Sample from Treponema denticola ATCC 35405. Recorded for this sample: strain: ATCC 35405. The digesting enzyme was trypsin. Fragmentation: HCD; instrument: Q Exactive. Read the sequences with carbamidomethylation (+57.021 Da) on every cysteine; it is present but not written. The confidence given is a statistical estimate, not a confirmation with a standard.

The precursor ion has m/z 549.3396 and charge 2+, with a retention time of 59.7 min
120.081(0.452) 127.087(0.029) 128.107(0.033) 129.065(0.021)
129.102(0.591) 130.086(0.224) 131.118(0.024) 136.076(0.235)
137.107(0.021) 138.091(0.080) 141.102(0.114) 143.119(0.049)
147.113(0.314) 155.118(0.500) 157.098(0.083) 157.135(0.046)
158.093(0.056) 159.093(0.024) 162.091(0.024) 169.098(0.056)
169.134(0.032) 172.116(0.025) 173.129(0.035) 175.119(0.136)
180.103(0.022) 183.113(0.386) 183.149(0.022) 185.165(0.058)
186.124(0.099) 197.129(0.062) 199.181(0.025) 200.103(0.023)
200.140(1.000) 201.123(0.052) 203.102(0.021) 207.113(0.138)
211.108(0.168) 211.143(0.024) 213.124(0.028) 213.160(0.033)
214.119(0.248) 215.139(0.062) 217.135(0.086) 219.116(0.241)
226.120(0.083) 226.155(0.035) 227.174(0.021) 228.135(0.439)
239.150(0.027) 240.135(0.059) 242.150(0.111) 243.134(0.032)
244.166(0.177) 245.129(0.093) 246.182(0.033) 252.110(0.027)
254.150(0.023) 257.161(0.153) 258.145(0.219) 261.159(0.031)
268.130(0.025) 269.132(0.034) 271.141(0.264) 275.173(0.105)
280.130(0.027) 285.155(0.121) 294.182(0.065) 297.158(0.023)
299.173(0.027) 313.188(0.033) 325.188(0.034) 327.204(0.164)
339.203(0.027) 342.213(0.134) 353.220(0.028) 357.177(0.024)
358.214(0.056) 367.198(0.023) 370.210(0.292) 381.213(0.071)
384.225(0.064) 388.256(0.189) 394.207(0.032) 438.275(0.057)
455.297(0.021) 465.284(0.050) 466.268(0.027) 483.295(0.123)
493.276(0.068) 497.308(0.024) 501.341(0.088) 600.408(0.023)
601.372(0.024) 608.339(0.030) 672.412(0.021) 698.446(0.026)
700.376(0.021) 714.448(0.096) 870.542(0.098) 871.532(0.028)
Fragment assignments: y1 +K at 147.11, y2 +Q at 275.17, y3 +I at 388.26, y4 +I at 501.34, y5 +V at 600.41, y6 +N at 714.45, y8 +GV at 870.54, b2 +NL at 228.14, b3 +G at 285.16, b4 +V at 384.23, y1-H2O at 129.10, y1-NH3 at 130.09, y2-NH3 at 258.15, b2-NH3 at 211.11, b3-NH3 at 268.13, b4-NH3 at 367.20, a2 at 200.14, a3 at 257.16, internal GVN at 271.14, internal VNV at 313.19, internal NVI at 327.20, internal GVNV at 370.21
Top candidate: NLGVNVIIQK
Match probability: 99%
Calculated mass: 1096.6604 Da
Matched intensity: 46%
Cleavages seen: 8 of 9
Neutral mass: 1096.665 Da
Residues whose order the peaks leave open: N1-L2